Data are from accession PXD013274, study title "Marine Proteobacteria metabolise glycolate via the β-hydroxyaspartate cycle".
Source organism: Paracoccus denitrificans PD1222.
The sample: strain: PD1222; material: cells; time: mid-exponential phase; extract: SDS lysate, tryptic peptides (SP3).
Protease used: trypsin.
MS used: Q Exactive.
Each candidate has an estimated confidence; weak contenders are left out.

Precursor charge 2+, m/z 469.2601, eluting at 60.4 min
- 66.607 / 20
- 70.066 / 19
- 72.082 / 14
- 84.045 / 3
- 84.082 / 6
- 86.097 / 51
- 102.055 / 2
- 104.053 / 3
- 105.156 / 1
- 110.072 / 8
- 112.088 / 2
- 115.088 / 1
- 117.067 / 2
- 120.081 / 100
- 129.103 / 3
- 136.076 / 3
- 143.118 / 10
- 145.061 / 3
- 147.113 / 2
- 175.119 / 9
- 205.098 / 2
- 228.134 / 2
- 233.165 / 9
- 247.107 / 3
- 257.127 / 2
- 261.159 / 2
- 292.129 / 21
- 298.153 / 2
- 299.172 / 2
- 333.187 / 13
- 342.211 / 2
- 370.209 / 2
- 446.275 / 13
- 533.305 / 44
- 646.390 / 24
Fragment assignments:
y1	175.119
y3	333.187
y4	446.275
y5	533.305
y6	646.390
b2	145.061
b3	292.129
a2	117.067
internal GF	205.098
internal FL-CO	233.165
internal FL	261.159
L/I immonium	86.097
R-NH3 immonium	112.088
F immonium	120.081
What it could be:
1. SGFLSLGTR, probability 99%
PTMs: none | Chemical formula: C41H68N12O13 | Calculated monoisotopic mass: 936.5029 Da | Bonds covered: 6 of 8 | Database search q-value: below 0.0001 | Measured neutral mass: 936.506 Da